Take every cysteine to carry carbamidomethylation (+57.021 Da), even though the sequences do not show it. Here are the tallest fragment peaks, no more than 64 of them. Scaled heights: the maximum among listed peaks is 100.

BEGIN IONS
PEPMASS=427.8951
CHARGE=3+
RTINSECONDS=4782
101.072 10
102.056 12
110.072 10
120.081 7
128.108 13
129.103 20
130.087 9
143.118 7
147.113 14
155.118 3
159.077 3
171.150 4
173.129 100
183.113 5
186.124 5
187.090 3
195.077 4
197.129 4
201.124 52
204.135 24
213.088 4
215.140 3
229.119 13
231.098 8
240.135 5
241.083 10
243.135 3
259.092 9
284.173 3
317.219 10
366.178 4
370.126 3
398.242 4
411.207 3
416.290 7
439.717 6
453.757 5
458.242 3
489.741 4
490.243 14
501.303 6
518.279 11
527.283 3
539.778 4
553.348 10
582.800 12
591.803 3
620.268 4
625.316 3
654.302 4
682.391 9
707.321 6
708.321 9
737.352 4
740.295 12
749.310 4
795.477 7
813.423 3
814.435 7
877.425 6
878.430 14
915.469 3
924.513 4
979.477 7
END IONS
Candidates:
#1 VQ[Deamidated]EEIEHVIGK [0.99]
Modifications: deamidation on Q2 | Elemental formula: C56H92N14O20 | Calculated mass: 1280.6612 Da | Precursor error: +1.7 ppm | Bonds covered: 10 of 10 | Residues the ladder does not order: none
Peak annotations:
| m/z | ion |
|---|---|
| 201.124 | a2 |
| 204.135 | y2 |
| 129.103 | y1-H2O |
| 147.113 | y1 |
| 229.119 | b2 |
| 102.056 | immonium E |
| 582.800 | y10-H2O^2+ |
| 518.279 | y9-H2O^2+ |
| 553.348 | y5 |
| 110.072 | immonium H |
| 317.219 | y3 |
| 682.391 | y6 |
| 130.087 | y1-NH3 |
| 416.290 | y4 |
| 795.477 | y7 |
| 453.757 | y8-H2O^2+ |
| 186.124 | y2-H2O |
| 539.778 | b9^2+ |
| 366.178 | int. EHV |
| 398.242 | y7^2+ |
| 924.513 | y8 |
| 591.803 | y10^2+ |
| 527.283 | y9^2+ |

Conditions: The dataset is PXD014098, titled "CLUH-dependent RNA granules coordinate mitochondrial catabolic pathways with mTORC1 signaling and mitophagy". Species: Mus musculus. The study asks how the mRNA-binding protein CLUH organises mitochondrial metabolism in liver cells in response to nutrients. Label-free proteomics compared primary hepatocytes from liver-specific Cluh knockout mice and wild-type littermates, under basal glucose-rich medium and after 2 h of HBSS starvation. Protease for the digest: trypsin. The measurements used Q Exactive as the mass spectrometer and HCD for fragmentation.